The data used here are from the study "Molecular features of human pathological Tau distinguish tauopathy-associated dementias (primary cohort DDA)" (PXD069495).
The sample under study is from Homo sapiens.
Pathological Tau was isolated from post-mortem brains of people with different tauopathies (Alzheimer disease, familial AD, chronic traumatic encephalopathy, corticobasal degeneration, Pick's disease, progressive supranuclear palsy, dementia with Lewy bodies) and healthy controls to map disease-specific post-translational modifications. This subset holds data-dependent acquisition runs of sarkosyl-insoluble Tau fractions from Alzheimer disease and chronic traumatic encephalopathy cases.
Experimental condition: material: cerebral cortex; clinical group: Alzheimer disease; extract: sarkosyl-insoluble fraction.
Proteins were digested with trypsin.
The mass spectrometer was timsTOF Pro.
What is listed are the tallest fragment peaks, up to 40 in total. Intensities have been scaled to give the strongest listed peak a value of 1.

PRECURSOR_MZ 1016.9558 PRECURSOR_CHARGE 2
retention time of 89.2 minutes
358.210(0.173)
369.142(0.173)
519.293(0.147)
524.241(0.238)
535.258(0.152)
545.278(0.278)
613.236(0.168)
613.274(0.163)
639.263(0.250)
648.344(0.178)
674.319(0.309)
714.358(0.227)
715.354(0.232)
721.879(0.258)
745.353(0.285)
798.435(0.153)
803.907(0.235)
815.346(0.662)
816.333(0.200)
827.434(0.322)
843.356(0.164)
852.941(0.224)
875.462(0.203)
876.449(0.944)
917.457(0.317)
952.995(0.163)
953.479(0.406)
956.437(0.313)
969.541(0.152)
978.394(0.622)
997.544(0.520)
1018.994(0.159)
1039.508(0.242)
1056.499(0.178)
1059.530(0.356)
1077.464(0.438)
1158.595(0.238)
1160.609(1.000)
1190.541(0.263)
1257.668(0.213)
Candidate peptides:
- TDSTFSGFLVYSDWHSSP - probable
Molecular formula: C93H125N21O31 | Theoretical neutral mass: 2031.8850 Da | Precursor error: +5.9 ppm | Share of listed intensity explained: 19% | Cleavages seen: 5 of 17 | Protein: Complement C1q tumor necrosis factor-related protein 5 (C1QTNF5, Q9BXJ0) | Location: 223-240 | Species: Homo sapiens | Residues the ladder does not order: T1-S6, G7-F8, Y11-D13, W14-P18
Assignments:
m/z 978.394: y8
m/z 1077.464: y9
m/z 956.437: b9
m/z 1190.541: y10
m/z 639.263: b6
m/z 843.356: b8
m/z 613.274: y5